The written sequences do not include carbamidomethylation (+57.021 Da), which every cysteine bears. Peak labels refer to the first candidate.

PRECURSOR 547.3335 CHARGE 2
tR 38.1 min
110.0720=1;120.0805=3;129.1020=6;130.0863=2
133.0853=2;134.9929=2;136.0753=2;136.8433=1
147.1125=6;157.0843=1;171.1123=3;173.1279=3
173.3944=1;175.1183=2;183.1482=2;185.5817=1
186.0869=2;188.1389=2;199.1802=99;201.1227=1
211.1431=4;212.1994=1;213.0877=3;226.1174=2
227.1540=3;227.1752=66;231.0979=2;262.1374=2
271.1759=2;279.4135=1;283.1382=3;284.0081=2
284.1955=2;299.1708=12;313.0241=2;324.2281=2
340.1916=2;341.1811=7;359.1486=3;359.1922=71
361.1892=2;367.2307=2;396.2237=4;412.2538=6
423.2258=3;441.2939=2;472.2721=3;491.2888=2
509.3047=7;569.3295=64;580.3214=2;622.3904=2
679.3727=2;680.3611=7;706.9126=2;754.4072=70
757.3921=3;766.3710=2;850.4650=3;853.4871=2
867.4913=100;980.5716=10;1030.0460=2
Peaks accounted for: {"867.4913": "y8", "199.1802": "a2", "359.1922": "y3", "754.4072": "y7", "227.1752": "b2", "569.3295": "y5", "299.1708": "internal IGQ", "980.5716": "y9", "341.1811": "y3-H2O", "680.3611": "y6-NH3", "147.1125": "y1", "129.1020": "y1-H2O", "412.2538": "internal LIGQ", "396.2237": "internal IGQP", "211.1431": "internal PL", "472.2721": "y4", "171.1123": "internal IG", "423.2258": "internal PLPN(+0.98)", "850.4650": "y8-NH3", "213.0877": "internal PN(+0.98)", "283.1382": "internal GQP", "130.0863": "y1-NH3", "183.1482": "internal PL-CO", "262.1374": "y2", "186.0869": "internal GQ", "622.3904": "b6", "226.1174": "internal QP", "284.1955": "internal LIG"}
Peptide: LLIGQPLPN(+0.98)K
Assignment confidence: near certain
Not ruled out: -
Mods: deamidation on N9; Calculated mass: 1092.6543 Da; Bonds covered: 8 of 9; Source protein: Serine/threonine-protein kinase PLK4 (PLK4, O00444); Residues: 312-321; Observed mass: 1092.652 Da; Residues whose order the peaks leave open: G4-Q5

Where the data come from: Sample organism: Homo sapiens. The protease used was trypsin. Frag. method: HCD.